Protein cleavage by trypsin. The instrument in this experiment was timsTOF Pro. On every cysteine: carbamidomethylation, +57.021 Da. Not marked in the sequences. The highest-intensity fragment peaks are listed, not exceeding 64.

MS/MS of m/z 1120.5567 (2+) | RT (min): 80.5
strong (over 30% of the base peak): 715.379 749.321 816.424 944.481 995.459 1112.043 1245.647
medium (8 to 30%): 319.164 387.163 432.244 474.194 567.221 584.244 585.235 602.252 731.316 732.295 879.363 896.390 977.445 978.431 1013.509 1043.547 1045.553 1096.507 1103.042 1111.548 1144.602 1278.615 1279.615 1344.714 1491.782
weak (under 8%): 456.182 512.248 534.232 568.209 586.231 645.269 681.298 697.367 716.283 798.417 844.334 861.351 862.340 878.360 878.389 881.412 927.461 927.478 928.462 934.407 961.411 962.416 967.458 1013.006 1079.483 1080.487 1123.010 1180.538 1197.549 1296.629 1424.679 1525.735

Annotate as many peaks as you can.
319.164 -> y3; 387.163 -> b4; 432.244 -> y4; 456.182 -> b5-H2O; 474.194 -> b5; 512.248 -> internal PWLD; 584.244 -> b6-H2O; 602.252 -> b6; 697.367 -> y6-H2O; 715.379 -> y6; 731.316 -> b7-H2O; 732.295 -> b7-NH3; 749.321 -> b7; 798.417 -> y7-H2O; 816.424 -> y7; 879.363 -> b8-NH3; 896.390 -> b8; 927.461 -> y8-NH3; 927.478 -> y16 2+; 928.462 -> y8-NH3 iso1; 944.481 -> y8; 967.458 -> a9; 977.445 -> b9-H2O; 978.431 -> b9-NH3; 995.459 -> b9; 1013.006 -> y18 2+; 1013.509 -> y18 2+ iso1; 1043.547 -> y9; 1079.483 -> b10-NH3; 1080.487 -> b10-NH3 iso1; 1096.507 -> b10; 1111.548 -> parent-H2O 2+; 1112.043 -> parent-NH3 2+; 1144.602 -> y10; 1197.549 -> b11; 1245.647 -> y11; 1278.615 -> b12-H2O; 1279.615 -> b12-H2O iso1; 1296.629 -> b12; 1344.714 -> y12; 1424.679 -> b13; 1491.782 -> y13; 1525.735 -> b14

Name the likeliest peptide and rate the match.
NTNGSQFFVTTVQTPWLDGK (confidence 99%)

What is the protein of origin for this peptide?
Peptidyl-prolyl cis-trans isomerase (EDS130_LOCUS12119, A0A814CQY7, Adineta ricciae), residues 106 to 125 (other genes whose proteins hold it: 10).

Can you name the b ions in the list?
b4, b5, b6, b7, b8, b9, b10, b11, b12, b13 and b14.

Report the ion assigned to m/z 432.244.
The signal at m/z 432.244 corresponds to y4, namely the last 4 residues (LDGK), charge 1+.